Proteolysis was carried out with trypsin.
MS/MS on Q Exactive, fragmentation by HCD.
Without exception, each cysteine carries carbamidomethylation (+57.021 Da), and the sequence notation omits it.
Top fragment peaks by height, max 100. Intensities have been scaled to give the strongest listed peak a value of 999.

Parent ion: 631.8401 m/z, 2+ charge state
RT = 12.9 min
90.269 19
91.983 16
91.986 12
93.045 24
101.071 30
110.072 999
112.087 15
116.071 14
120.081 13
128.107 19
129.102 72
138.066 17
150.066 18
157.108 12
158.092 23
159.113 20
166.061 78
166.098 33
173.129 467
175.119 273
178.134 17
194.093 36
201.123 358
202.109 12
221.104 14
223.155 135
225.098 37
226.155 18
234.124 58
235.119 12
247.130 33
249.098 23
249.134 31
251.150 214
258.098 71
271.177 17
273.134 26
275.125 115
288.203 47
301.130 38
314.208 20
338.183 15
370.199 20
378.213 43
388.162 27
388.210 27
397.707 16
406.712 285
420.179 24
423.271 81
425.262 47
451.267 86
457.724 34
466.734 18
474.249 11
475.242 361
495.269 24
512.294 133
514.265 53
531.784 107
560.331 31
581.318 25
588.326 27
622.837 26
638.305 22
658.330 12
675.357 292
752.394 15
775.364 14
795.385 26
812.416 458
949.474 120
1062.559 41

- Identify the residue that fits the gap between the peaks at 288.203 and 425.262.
  Subtraction gives 137.059, which matches the residue mass of histidine (H) (137.059).

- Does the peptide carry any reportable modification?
  None to report.

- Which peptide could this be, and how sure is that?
  TVLHHYSHLR
Estimated probability: 99%
Other contenders: none

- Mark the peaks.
  y1 (175.119), y2 (288.203), y3 (425.262), y4 (512.294), y5 (675.357), y5(2+) (338.183), y6 (812.416), y6(2+) (406.712), y7 (949.474), y7(2+) (475.242), y8 (1062.559), y8(2+) (531.784), y9(2+) (581.318), b2 (201.123), b3 (314.208), b4 (451.267), b5 (588.326), y1-H2O (157.108), y1-NH3 (158.092), y2-NH3 (271.177), y4-NH3 (495.269), y5-NH3 (658.330), y6-NH3 (795.385), y6-H2O(2+) (397.707), a2 (173.129), a4 (423.271), a5 (560.331), prec-H2O(2+) (622.837), int. LH-CO (223.155), int. SH (225.098), int. HH-CO (247.130), int. LH (251.150), int. HY-CO (273.134), int. HH (275.125), int. HY (301.130), int. HYS (388.162), int. LHH (388.210), imm. H (110.072), imm. R-NH3 (112.087)